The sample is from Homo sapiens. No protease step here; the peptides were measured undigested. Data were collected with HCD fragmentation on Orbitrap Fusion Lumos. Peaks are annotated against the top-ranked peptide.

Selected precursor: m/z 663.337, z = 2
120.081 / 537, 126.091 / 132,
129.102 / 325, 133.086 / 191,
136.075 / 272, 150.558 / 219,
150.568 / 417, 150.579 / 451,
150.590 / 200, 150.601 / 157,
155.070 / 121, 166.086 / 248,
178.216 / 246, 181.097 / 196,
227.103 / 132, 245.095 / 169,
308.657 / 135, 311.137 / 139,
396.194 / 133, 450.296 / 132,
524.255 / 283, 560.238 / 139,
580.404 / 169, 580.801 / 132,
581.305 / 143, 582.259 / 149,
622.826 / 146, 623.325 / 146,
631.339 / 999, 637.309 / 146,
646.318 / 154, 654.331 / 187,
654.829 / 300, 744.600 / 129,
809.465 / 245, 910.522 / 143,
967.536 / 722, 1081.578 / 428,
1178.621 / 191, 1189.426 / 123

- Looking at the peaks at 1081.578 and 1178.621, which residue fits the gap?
  The spacing of 97.043 matches proline (P), whose residue mass is 97.053.

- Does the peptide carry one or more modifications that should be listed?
  Yes: oxidation on M1.

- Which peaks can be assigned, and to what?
  166.086 = y1+; 809.465 = y6+; 910.522 = y7+; 967.536 = y8+; 1081.578 = y9+; 1178.621 = y10+; 245.095 = b2+; 524.255 = b9++; 580.801 = b10++; 581.305 = y10-NH3++; 181.097 = b2-CH4SO+; 631.339 = precursor-CH4SO++; 654.331 = precursor-H2O++; 654.829 = precursor-NH3++; 120.081 = Imm-F

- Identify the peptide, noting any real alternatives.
  M(ox)PNGTVQRFLF - 99%